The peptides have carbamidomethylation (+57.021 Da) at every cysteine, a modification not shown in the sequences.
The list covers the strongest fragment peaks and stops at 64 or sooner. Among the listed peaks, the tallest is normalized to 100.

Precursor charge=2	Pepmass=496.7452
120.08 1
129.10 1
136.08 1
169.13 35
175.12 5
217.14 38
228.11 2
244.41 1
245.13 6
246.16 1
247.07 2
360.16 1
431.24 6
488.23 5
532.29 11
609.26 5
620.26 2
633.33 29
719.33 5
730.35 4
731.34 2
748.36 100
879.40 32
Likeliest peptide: LMDTTNAAR, 99%
Monoisotopic mass: 991.4757 Da; Mass error: +0.2 ppm; Share of listed intensity explained: 82%; Bonds covered: 7 of 8; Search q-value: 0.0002; From protein: Nuclear pore complex protein Nup153 (LOC113506133, A0A7E5WVF1); Location: 327-335; Protein's organism: Trichoplusia ni; Observed mass: 991.476 Da
What each peak is:
175.12 → y1
246.16 → y2
431.24 → y4
532.29 → y5
633.33 → y6
748.36 → y7
879.40 → y8
245.13 → b2
360.16 → b3
730.35 → y7-H2O
731.34 → y7-NH3
217.14 → a2
488.23 → p-NH3++
247.07 → internal MD

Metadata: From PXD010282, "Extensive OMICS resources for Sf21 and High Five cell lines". The study's record names Spodoptera frugiperda and Trichoplusia ni. The sample: strain: High Five; material: cells; extract: tryptic peptides, high pH reversed-phase prefractionated; method: MaxQuant Andromeda peak list, HCD FTMS. Digestion protease: trypsin. Multiply charged fragments may be listed at their singly charged m/z, since the data were charge-deconvoluted.